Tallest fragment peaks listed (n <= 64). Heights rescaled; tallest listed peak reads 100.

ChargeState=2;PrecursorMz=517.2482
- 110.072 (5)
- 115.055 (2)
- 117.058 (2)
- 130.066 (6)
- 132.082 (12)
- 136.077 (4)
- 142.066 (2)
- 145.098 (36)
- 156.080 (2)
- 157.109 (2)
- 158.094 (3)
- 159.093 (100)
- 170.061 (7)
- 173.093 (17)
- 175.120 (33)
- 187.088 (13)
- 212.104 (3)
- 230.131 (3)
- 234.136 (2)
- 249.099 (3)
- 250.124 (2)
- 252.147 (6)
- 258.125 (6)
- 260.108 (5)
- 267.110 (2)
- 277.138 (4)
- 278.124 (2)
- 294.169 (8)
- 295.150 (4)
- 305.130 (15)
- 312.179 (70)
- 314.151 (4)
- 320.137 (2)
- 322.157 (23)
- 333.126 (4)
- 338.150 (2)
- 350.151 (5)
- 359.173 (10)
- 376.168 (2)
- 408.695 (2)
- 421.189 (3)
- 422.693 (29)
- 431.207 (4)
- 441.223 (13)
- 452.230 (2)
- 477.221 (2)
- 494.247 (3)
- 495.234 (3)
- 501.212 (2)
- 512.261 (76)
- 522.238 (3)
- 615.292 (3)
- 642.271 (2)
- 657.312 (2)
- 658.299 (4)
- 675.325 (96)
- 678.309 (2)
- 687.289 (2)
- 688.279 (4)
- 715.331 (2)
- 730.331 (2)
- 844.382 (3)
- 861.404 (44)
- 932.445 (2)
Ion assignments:
- y1, 175.12
- y2, 312.18
- y3, 441.22
- y4, 512.26
- y5, 675.33
- y6, 861.40
- y6++, 431.21
- y7, 932.45
- b2, 173.09
- b3, 359.17
- b4, 522.24
- y1-H2O, 157.11
- y1-NH3, 158.09
- y2-H2O, 294.17
- y2-NH3, 295.15
- y4-H2O, 494.25
- y4-NH3, 495.23
- y5-H2O, 657.31
- y5-NH3, 658.30
- y6-NH3, 844.38
- y6-NH3++, 422.69
- b7-H2O++, 421.19
- a2, 145.10
- int(AW-CO), 230.13
- int(EH-H2O), 249.10
- int(AW), 258.13
- int(EH), 267.11
- int(AEH-H2O), 320.14
- int(WY-CO), 322.16
- int(AEH), 338.15
- int(WY), 350.15
- int(YAEH), 501.21
- immonium H, 110.07
- immonium Y, 136.08
- immonium W, 159.09
Best hit: TAWYAEHR [99%]
Mods: none | Formula: C47H64N14O13 | Calculated mass: 1032.4777 Da | Intensity explained: 84% | Bonds covered: 7 of 7 | Taxon: Homo sapiens | Precursor neutral mass: 1032.482 Da | Order taken from the database: none

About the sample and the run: The sample comes from Homo sapiens. Acquired with HCD fragmentation.